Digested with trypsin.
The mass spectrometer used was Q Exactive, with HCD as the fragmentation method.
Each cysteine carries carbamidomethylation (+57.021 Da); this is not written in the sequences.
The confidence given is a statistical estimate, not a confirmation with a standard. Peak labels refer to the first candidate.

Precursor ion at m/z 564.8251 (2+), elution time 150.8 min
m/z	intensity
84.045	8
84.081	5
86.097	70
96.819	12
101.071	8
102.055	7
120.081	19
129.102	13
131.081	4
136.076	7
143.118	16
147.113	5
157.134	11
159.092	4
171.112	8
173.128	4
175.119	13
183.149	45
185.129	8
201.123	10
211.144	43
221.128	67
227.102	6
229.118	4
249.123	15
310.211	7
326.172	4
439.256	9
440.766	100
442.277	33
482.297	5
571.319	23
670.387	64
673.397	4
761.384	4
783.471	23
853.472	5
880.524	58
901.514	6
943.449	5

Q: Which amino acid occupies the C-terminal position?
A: That is arginine (R).

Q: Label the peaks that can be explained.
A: imm. E-H2O at 84.045 | imm. L/I at 86.097 | imm. E at 102.055 | imm. F at 120.081 | internal GL-CO at 143.118 | internal GL at 171.112 | y1 at 175.119 | internal PL-CO at 183.149 | internal VE-CO at 201.123 | internal PL at 211.144 | a2 at 221.128 | internal EP at 227.102 | internal VE at 229.118 | b2 at 249.123 | internal PLV at 310.211 | internal VEP at 326.172 | internal PLVE at 439.256 | y8++ at 440.766 | y4 at 442.277 | y5 at 571.319 | y6 at 670.387 | y7 at 783.471 | y8 at 880.524

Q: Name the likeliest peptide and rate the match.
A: TFPLVEPGLR
Probability correct: 99%

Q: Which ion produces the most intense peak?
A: You are looking at y8++ at m/z 440.766, which corresponds to the last 8 residues (PLVEPGLR), charge 2+.

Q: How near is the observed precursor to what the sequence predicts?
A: With a calculated m/z of 564.8242, the error comes to +1.6 ppm.

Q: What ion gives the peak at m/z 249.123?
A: Ion: b2. m/z: 249.123. Corresponds to the first 2 residues (TF), charge 1+.